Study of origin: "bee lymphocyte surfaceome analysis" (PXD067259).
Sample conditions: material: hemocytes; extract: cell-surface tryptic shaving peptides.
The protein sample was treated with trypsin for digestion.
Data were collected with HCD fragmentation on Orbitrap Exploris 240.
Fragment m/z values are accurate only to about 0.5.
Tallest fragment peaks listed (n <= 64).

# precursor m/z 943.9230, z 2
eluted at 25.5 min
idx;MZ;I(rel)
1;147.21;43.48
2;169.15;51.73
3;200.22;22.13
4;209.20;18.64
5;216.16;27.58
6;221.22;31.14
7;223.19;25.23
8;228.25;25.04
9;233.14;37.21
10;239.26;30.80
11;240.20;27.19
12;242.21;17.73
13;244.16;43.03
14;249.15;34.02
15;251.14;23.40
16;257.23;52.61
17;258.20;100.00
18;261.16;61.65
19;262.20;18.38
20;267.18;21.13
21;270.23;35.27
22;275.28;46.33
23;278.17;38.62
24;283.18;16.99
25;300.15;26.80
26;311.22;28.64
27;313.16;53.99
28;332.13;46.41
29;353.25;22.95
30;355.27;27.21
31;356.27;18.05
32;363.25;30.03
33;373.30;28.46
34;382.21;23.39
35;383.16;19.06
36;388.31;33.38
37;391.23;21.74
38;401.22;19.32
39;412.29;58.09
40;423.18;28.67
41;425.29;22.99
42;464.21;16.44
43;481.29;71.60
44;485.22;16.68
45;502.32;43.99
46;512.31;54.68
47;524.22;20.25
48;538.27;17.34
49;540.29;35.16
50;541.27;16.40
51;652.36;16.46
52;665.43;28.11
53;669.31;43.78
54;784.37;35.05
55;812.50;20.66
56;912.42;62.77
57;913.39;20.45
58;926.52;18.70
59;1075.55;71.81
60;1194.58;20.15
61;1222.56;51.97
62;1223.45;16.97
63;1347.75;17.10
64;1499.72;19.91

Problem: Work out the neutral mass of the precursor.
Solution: The calculation (m/z − 1.00728) × 2 returns 1885.831 Da.

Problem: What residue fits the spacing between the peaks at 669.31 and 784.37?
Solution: The separation is 115.06, consistent with aspartate (D) at residue mass 115.03.

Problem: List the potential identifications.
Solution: MEAAHEDQYFYNLQK (99%)

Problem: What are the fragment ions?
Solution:
* 258.20 = y2-NH3
* 1075.55 = b9
* 912.42 = b8
* 261.16 = b2
* 512.31 = a5
* 257.23 = y2-H2O
* 1222.56 = b10
* 332.13 = b3
* 275.28 = y2
* 502.32 = y4
* 669.31 = b6
* 147.21 = y1
* 233.14 = a2
* 540.29 = b5
* 784.37 = b7
* 388.31 = y3
* 665.43 = y5
* 812.50 = y6
* 913.39 = b8 isotope
* 1194.58 = a10
* 1499.72 = b12
* 538.27 = b9++
* 1347.75 = y10
* 1223.45 = b10 isotope
* 541.27 = b5 isotope

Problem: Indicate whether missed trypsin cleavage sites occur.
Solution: Missed cleavages: none.

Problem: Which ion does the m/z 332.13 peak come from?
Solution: m/z 332.13 is labelled b3, which refers to the first 3 residues (MEA), charge 1+.